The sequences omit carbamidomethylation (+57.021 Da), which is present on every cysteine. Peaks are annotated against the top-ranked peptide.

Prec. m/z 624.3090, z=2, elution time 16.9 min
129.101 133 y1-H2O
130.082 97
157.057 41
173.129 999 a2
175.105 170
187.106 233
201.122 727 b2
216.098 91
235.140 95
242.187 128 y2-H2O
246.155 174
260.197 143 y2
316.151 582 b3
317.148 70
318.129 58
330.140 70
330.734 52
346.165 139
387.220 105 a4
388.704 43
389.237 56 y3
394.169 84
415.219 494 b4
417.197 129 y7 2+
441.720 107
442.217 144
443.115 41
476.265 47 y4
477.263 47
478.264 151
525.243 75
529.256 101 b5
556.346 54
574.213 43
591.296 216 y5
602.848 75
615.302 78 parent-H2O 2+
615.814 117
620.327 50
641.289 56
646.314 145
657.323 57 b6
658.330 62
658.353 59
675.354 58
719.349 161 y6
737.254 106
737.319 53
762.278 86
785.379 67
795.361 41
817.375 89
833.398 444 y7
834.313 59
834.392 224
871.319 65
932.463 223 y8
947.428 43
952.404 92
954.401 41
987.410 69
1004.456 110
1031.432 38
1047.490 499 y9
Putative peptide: SLDVNQDSELK
Match confidence: 0.99
Modifications: none
Formula: C51H86N14O22
Calculated mass: 1246.6041 Da
Intensity explained: 58%
Cleavages seen: 8 of 10
Protein: Protein S100-A13 (S100A13, Q99584)
Protein positions: 62-72
Taxon: Homo sapiens

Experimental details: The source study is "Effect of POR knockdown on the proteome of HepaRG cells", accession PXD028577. Species: Homo sapiens. Recorded for this sample: strain: HepaRG; material: differentiated HepaRG cells. The proteins underwent trypsin digestion. The peptides were measured on 6550 iFunnel Q-TOF LC/MS.